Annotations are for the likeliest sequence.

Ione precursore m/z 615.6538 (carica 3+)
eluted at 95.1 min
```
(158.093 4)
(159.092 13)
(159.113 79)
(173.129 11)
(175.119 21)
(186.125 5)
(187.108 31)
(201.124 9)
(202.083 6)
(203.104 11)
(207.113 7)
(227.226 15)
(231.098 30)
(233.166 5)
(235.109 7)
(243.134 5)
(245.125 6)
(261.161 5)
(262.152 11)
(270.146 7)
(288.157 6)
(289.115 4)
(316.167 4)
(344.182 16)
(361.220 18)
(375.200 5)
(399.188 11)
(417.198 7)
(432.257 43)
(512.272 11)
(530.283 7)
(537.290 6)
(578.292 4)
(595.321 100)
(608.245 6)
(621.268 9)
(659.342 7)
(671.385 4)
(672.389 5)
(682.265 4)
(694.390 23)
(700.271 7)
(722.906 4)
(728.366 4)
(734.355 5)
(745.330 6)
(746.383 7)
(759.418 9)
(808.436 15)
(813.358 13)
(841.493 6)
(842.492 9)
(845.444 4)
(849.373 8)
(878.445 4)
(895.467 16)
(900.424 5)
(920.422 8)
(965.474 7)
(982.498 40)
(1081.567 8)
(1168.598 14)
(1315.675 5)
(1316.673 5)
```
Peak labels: y_1 +R (175.119), y_2 +S (262.152), y_3 +V (361.220), y_4 +A (432.257), y_5 +Y (595.321), y_6 +V (694.390), y_7 +N (808.436), y_8 +S (895.467), y_9 +S (982.498), y_10 +V (1081.567), y_11 +S (1168.598), y_12 +F (1315.675), b_2 +SV (187.108), b_3 +T (288.157), b_4 +E (417.198), b_5 +L (530.283), y_1-NH3 (158.093), y_2-NH3 (245.125), y_5-NH3 (578.292), y_8-NH3 (878.445), y_9-NH3 (965.474), b_3-H2O (270.146), b_4-H2O (399.188), b_5-H2O (512.272), b_6-H2O (659.342), b_8-H2O (845.444), a_2 (159.113), internal-VT-CO (173.129), internal-VT (201.124), internal-SN (202.083), internal-TE-CO (203.104), internal-FS-CO (207.113), internal-TE (231.098), internal-LF-CO (233.166), internal-FS (235.109), internal-EL (243.134), internal-LF (261.161), internal-SSN (289.115), internal-TEL (344.182), y_12 isotope (1316.673)
Sequence: SVTELFSVSSNVYAVSR
Estimated confidence: 0.99
Alternatives: none
Elemental formula: C81H129N21O28
Calculated monoisotopic mass: 1843.9316 Da
Backbone bonds with an ion: 15 of 16
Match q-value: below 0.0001
Source protein: Vitellogenin 3, phosvitinless isoform X1 (vtg3, A0AC58GPD5)
Protein's organism: Danio rerio
Measured neutral mass: 1843.940 Da
Order not shown by the fragments: S1-V2

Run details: Organism: Danio rerio. Peptides were produced with trypsin as the protease. MS2 fragmentation method: HCD.